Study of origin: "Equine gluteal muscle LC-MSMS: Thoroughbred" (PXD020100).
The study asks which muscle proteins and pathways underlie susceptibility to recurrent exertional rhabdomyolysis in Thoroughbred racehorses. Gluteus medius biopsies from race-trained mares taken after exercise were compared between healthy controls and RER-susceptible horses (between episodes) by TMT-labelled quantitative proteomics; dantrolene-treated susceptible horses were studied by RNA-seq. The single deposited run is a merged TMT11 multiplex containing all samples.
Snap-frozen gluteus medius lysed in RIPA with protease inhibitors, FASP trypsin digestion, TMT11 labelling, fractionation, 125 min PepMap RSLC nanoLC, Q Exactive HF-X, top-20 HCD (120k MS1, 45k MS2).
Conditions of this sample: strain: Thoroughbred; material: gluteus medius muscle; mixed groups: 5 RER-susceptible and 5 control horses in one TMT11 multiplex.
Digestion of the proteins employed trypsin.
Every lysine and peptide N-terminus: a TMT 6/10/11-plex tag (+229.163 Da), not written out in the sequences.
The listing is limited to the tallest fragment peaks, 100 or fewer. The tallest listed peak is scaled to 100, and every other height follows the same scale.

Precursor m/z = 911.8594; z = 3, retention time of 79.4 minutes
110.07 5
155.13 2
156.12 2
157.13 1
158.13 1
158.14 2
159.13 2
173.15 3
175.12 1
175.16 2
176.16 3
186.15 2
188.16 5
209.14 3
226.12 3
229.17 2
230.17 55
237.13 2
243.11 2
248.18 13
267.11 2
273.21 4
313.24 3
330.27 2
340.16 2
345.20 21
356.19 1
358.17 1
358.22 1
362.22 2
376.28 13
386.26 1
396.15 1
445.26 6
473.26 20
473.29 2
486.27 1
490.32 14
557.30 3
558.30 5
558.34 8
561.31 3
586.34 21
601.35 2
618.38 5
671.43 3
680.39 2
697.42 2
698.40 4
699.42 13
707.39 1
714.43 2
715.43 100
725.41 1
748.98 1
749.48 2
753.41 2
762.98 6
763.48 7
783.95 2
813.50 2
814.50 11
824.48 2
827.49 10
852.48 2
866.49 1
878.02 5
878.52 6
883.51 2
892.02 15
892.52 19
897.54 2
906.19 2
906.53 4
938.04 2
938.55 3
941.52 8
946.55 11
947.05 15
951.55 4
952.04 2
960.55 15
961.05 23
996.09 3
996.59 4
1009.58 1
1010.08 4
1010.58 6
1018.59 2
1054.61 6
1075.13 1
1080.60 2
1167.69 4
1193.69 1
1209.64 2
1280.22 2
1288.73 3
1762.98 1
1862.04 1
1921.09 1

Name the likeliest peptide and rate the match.
DQLIQNLLKEEHVPQNK (prob. 99%)

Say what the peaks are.
m/z 715.43: y4
m/z 230.17: cleaved tag
m/z 961.05: b12(2+) isotope
m/z 345.20: b1
m/z 586.34: b3
m/z 473.26: b2
m/z 892.52: b11(2+) isotope
m/z 892.02: b11(2+)
m/z 960.55: b12(2+)
m/z 490.32: y2
m/z 699.42: b4
m/z 376.28: y1
m/z 814.50: y5
m/z 558.34: a3
m/z 941.52: b6
m/z 763.48: b9(2+) isotope
m/z 1010.58: b13(2+) isotope
m/z 762.98: b9(2+)
m/z 445.26: a2
m/z 1054.61: b7
m/z 618.38: y3
m/z 110.07: imm H
m/z 951.55: y6
m/z 1010.08: b13(2+)
m/z 906.53: p-17(3+) isotope
m/z 1167.69: b8
m/z 698.40: y4-17
m/z 226.12: internal PQ
m/z 209.14: internal HV-28
m/z 671.43: a4
m/z 601.35: y3-17
m/z 952.04: b12-17(2+)
m/z 340.16: internal PQN
m/z 906.19: p-17(3+)
m/z 1209.64: y8
m/z 753.41: internal KEEH
m/z 1080.60: y7
m/z 783.95: y9(2+)
m/z 697.42: y4-18
m/z 243.11: internal QN
m/z 883.51: b11-17(2+)
m/z 237.13: internal HV
m/z 473.29: y2-17
m/z 267.11: internal EH
m/z 356.19: internal IQN
m/z 1009.58: y13-17(2+)
m/z 396.15: internal EEH
m/z 358.22: y4(2+)

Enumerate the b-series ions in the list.
b1, b2, b3, b4, b6, b7, b8, b9, b11, b12 and b13.